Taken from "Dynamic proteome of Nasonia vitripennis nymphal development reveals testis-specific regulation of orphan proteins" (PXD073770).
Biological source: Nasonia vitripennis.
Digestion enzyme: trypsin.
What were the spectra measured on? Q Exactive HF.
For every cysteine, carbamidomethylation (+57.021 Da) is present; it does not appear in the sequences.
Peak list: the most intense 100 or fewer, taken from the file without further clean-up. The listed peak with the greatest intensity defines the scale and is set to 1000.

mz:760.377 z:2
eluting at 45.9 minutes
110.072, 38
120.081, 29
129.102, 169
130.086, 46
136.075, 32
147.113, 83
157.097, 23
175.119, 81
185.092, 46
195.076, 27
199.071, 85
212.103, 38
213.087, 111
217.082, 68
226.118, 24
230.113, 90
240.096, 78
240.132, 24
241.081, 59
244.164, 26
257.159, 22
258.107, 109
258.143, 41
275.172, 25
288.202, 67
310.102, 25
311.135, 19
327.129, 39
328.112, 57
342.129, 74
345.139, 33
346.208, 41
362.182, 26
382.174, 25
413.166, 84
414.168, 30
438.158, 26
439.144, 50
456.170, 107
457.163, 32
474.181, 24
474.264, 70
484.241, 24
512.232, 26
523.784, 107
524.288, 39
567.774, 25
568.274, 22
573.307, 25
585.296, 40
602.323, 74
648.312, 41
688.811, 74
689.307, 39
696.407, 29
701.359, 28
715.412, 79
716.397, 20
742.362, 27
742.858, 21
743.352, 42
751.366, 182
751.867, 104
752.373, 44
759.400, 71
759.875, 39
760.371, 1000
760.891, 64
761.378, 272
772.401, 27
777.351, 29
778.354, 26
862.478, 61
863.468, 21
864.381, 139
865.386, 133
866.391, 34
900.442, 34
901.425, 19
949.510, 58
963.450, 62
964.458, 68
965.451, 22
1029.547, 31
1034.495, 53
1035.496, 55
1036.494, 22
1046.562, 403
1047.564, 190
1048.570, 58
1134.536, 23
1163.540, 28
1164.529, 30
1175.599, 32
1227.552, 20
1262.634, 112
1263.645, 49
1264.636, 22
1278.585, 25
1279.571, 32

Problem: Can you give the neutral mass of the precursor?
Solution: Subtract 1.00728 from the m/z and multiply the result by 2: 1518.739 Da.

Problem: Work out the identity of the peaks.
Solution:
- 147.113: y(1)
- 275.172: y(2)
- 346.208: y(3)
- 474.264: y(4)
- 602.323: y(5)
- 715.412: y(6)
- 862.478: y(7)
- 949.510: y(8)
- 1046.562: y(9)
- 523.784: y(9)(2+)
- 1175.599: y(10)
- 1262.634: y(11)
- 258.107: b(2)
- 345.139: b(3)
- 474.181: b(4)
- 129.102: y(1)-18
- 130.086: y(1)-17
- 257.159: y(2)-18
- 258.143: y(2)-17
- 585.296: y(5)-17
- 240.096: b(2)-18
- 241.081: b(2)-17
- 327.129: b(3)-18
- 328.112: b(3)-17
- 456.170: b(4)-18
- 1227.552: b(11)-18
- 230.113: a(2)
- 751.366: p-18(2+)
- 760.371: p(2+)
- 157.097: int PS-28
- 185.092: int PS
- 199.071: int ES-18
- 217.082: int ES
- 701.359: int PSFLQQ
- 120.081: imm F
- 524.288: y(9)(2+) iso1
- 751.867: p-18(2+) iso1
- 752.373: p-18(2+) iso2
- 1047.564: y(9) iso1
- 1048.570: y(9) iso2
- 1263.645: y(11) iso1

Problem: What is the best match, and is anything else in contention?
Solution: QESEPSFLQQAQK
Match confidence: 99%

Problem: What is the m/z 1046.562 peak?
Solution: mz=1046.562; ion=y(9); description=the last 9 residues (PSFLQQAQK), charge 1+

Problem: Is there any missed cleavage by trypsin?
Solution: There are none.

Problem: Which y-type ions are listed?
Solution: y1, y2, y3, y4, y5, y6, y7, y8, y9, y10 and y11.

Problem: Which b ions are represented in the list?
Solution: b2, b3 and b4.